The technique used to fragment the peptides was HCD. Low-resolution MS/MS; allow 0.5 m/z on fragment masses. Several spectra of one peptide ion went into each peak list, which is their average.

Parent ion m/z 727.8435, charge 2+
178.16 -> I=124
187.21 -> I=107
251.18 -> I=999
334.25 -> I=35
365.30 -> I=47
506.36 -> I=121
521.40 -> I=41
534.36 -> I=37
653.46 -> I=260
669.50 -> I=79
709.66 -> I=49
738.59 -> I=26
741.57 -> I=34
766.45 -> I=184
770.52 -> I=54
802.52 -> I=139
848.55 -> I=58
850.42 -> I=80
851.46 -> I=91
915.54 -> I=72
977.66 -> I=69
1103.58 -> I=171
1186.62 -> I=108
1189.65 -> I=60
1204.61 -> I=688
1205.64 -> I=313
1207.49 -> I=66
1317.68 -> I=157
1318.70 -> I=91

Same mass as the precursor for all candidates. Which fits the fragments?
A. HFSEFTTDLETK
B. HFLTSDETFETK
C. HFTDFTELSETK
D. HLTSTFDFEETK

D, i.e. HLTSTFDFEETK.

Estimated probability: 99%
Peak assignments: 506.36 -> y4, 653.46 -> y5, 915.54 -> y7, 1103.58 -> y9, 1204.61 -> y10, 1317.68 -> y11, 251.18 -> b2, 802.52 -> b7, 1207.49 -> b10, 1186.62 -> y10-H2O, 334.25 -> b3-H2O, 669.50 -> b6-H2O, 1189.65 -> b10-H2O, 1205.64 -> y10 iso1, 1318.70 -> y11 iso1